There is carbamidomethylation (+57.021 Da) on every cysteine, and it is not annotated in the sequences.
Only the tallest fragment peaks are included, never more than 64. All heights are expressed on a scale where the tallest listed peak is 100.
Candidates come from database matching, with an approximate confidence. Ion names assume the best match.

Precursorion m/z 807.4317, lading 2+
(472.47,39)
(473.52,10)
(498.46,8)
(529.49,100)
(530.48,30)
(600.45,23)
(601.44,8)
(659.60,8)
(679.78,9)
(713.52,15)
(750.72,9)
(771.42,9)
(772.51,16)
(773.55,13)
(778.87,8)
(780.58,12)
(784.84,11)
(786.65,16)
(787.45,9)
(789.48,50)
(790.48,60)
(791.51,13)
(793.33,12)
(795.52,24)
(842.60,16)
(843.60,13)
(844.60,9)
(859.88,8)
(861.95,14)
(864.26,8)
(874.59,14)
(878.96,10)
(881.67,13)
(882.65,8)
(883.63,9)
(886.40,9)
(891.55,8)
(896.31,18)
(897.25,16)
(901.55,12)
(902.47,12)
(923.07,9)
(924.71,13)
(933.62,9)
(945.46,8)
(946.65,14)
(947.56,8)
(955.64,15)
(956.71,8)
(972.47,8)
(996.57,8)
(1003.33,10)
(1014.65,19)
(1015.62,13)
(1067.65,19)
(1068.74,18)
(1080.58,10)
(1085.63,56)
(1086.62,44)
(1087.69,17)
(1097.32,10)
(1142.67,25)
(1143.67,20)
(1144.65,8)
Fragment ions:
| m/z | ion |
|---|---|
| 472.47 | y4 |
| 529.49 | y5 +G |
| 600.45 | y6 +A |
| 713.52 | y7 +L |
| 842.60 | y8 +E |
| 955.64 | y9 +L |
| 1068.74 | y10 +L |
| 659.60 | b6 |
| 772.51 | b7 +L |
| 901.55 | b8 +E |
| 1014.65 | b9 +L |
| 1085.63 | b10 +A |
| 1142.67 | b11 +G |
| 883.63 | b8-18 |
| 1067.65 | b10-18 |
| 473.52 | y4 iso1 |
| 530.48 | y5 iso1 |
| 601.44 | y6 iso1 |
| 956.71 | y9 iso1 |
| 1015.62 | b9 iso1 |
| 1086.62 | b10 iso1 |
| 1143.67 | b11 iso1 |
Proposed sequence: AMLETLLELAGPAER, probability 0.99
Modifications: none
Elemental formula: C70H120N18O23S
Precursor error: -0.4 ppm
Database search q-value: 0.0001
Protein's organism: Chlamydomonas reinhardtii
Neutral mass: 1612.849 Da

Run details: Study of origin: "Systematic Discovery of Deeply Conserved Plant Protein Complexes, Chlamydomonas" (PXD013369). In terms of species, the sample is from Chlamydomonas reinhardtii. Recorded for this sample: run type: fraction series; material: whole cells; fraction: 50. The protease here was trypsin. Fragmentation = CID. Fragment masses are of low resolution, good to about 0.5 m/z.